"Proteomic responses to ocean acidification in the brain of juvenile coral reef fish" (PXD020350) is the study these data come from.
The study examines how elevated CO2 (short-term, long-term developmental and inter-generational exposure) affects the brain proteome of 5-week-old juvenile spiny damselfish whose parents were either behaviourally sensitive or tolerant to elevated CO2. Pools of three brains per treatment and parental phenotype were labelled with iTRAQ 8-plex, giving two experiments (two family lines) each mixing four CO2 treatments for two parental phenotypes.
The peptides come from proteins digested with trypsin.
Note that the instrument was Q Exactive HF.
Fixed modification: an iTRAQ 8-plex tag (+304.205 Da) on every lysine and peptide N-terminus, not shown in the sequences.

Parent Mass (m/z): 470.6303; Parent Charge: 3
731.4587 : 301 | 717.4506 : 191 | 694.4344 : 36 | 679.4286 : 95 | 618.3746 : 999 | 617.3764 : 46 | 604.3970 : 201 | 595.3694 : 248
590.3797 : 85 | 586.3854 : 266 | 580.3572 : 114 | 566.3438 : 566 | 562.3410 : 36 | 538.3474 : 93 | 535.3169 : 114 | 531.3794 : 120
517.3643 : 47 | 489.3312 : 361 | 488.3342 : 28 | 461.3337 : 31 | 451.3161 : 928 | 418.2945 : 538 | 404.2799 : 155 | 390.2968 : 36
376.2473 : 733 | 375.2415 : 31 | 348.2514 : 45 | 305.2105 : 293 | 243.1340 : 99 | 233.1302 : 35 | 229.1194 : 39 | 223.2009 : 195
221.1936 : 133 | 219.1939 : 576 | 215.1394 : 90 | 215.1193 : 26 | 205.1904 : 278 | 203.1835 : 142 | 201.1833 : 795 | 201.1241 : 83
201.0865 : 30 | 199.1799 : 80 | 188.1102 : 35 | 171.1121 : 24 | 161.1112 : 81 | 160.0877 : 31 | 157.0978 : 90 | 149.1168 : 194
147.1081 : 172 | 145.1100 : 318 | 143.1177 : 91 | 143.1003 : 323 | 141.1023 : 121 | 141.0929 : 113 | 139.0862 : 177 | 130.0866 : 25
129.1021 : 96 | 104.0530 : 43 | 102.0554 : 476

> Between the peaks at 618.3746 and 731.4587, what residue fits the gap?
With a residue mass of 113.0841, leucine or isoleucine (L/I) matches the gap of 113.0841.

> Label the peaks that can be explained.
y1 +K 451.3161
y2 +D 566.3438
y3 +L 679.4286
b1 +A 376.2473
b2 +I 489.3312
b3 +E 618.3746
b4 +L 731.4587
a1 348.2514
a2 461.3337
a3 590.3797
E immonium 102.0554
intact tag 305.2105

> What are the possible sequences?
AIELLDK
Posterior probability: 95%